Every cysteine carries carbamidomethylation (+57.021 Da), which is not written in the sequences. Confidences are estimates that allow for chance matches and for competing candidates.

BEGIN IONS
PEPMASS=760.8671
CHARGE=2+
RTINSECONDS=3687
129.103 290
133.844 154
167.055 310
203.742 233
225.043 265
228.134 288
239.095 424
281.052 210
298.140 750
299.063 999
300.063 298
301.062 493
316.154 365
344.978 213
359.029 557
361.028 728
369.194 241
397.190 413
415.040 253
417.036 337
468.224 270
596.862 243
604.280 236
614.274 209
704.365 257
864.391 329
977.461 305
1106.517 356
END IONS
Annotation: y1-18 at 129.103, b3-18 at 298.140, b3 at 316.154, y6 at 704.365, y7 at 864.391, y8 at 977.461, y9 at 1106.517
Assignment: DSLVELCSQDVQK - 90%
Calculated monoisotopic mass: 1519.7188 Da | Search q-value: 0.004 | Observed mass: 1519.720 Da | Order taken from the database: D1-L3, S8-K13

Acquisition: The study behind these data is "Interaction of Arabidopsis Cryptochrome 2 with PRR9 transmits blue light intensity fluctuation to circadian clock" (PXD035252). Material from Arabidopsis thaliana was analysed. The sample: genotype: PRR9:PRR9-GFP transgenic; material: seedlings; treatment: blue light 40 µmol m-2 s-1; time: 5 h blue light from ZT0 (ZT5); medium: MS medium with 3% sucrose; extract: GFP-Trap immunoprecipitation of PRR9-GFP, on-bead trypsin digest. The peptides come from proteins digested with trypsin. Mass spectrometer: Orbitrap Fusion Lumos. Fragmentation method: HCD.